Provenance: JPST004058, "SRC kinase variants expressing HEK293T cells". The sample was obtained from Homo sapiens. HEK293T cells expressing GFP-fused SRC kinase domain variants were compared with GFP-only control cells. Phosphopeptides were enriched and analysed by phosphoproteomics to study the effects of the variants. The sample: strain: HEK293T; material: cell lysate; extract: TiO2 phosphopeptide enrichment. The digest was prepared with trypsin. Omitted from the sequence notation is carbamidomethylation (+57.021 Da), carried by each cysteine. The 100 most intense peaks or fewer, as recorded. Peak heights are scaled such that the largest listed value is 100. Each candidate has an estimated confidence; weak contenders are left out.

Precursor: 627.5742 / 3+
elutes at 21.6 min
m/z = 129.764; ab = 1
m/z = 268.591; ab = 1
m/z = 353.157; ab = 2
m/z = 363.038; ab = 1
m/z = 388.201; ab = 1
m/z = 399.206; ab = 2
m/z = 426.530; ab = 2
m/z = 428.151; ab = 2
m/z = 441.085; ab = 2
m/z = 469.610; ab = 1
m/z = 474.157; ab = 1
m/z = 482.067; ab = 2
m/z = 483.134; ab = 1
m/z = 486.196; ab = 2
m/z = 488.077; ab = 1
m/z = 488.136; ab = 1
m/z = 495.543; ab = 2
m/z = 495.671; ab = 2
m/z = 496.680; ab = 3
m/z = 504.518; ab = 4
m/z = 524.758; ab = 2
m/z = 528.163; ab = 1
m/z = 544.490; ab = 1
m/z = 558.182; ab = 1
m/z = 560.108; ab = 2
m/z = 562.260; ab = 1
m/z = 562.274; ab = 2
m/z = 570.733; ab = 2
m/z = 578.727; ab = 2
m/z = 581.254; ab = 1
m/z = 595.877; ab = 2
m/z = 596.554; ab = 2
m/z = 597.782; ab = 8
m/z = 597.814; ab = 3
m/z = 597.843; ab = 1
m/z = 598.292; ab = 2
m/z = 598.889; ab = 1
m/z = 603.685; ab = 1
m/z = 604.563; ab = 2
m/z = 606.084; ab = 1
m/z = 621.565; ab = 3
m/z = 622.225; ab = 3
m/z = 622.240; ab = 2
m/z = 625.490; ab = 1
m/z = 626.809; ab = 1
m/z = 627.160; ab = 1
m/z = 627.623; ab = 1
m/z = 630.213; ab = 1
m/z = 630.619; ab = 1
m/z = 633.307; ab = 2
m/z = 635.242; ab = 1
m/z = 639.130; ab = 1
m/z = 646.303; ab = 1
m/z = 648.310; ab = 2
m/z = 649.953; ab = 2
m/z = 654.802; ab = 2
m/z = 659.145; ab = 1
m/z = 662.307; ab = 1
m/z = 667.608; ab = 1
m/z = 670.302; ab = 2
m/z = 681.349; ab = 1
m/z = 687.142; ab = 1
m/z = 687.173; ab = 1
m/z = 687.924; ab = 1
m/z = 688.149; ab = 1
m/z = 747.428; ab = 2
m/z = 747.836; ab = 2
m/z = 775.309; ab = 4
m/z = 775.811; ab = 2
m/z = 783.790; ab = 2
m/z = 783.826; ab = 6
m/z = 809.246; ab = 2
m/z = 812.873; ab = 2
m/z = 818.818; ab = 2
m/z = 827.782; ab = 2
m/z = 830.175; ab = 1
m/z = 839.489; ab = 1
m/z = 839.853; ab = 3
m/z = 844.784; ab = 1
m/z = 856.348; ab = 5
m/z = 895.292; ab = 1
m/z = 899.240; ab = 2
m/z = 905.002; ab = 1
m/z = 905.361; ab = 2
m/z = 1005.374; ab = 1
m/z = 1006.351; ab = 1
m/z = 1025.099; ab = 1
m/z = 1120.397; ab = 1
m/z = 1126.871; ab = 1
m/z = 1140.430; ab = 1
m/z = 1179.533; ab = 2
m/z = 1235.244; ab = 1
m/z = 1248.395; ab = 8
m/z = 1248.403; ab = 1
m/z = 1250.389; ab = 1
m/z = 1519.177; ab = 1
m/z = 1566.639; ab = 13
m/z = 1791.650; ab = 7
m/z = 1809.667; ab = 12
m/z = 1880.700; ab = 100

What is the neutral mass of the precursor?
Subtract 1.00728 from the m/z and multiply the result by 3: 1879.701 Da.

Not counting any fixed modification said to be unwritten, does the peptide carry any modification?
Yes, this peptide carries phosphorylation on Y2 and phosphorylation on Y3.

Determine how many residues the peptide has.
A total of 13 residues.

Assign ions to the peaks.
m/z 399.206: y3
m/z 562.274: y4
m/z 633.307: y5
m/z 597.782: y9++
m/z 662.307: y10++
m/z 1566.639: y11
m/z 783.826: y11++
m/z 1809.667: y12
m/z 687.142: b4
m/z 495.671: b6++
m/z 1248.395: b8
m/z 775.309: y11-NH3++
m/z 1791.650: y12-H2O
m/z 844.784: b12-H2O++
m/z 621.565: p-H2O+++
m/z 1880.700: p
m/z 562.260: EFRE internal
m/z 775.811: y11-NH3++ iso1

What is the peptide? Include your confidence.
AY[Phospho]Y[Phospho]EFREEAYHSR - 0.99